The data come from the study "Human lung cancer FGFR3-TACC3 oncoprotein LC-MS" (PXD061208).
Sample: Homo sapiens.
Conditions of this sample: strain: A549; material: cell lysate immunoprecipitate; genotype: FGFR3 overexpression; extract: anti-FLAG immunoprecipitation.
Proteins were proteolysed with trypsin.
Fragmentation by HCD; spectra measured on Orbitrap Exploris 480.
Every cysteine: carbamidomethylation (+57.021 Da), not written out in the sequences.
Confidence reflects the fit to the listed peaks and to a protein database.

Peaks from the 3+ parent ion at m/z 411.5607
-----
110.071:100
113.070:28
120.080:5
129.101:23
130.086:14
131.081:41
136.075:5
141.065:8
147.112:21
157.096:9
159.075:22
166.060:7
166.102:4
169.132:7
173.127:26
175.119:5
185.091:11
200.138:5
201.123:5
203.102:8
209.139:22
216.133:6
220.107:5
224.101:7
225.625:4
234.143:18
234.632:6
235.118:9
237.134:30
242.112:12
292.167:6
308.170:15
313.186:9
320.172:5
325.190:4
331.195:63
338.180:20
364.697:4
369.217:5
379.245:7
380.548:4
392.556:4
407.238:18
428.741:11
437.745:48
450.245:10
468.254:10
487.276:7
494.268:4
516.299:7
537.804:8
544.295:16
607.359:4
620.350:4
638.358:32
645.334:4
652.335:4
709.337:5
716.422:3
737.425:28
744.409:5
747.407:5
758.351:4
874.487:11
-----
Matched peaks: y1 (147.112); y2 (234.143); y3 (331.195); y3(2+) (166.102); y4 (468.254); y4(2+) (234.632); y6 (638.358); y7 (737.425); y7(2+) (369.217); y8 (874.487); y8(2+) (437.745); y9(2+) (487.276); y9(3+) (325.190); y10(2+) (537.804); y11(3+) (392.556); b2 (159.075); b7 (652.335); y1-18 (129.101); y1-17 (130.086); y2-18 (216.133); y3-18 (313.186); y3-18(2+) (157.096); y4-18 (450.245); y4-18(2+) (225.625); y6-18 (620.350); y8-18(2+) (428.741); b2-18 (141.065); b3-18 (242.112); b8-18 (747.407); a2 (131.081); TV-28 internal (173.127); PS internal (185.091); TV internal (201.123); TT internal (203.102); VH-28 internal (209.139); HP internal (235.118); VH internal (237.134); GIH internal (308.170); TVH-18 internal (320.172); TVH internal (338.180); HVGI internal (407.238); imm. H (110.071)
Candidates, best first:
#1 GTTVHVGIHPSK | very strong, 99%
Modified residues: none
Chemical formula: C54H89N17O16
Order not shown by the fragments: none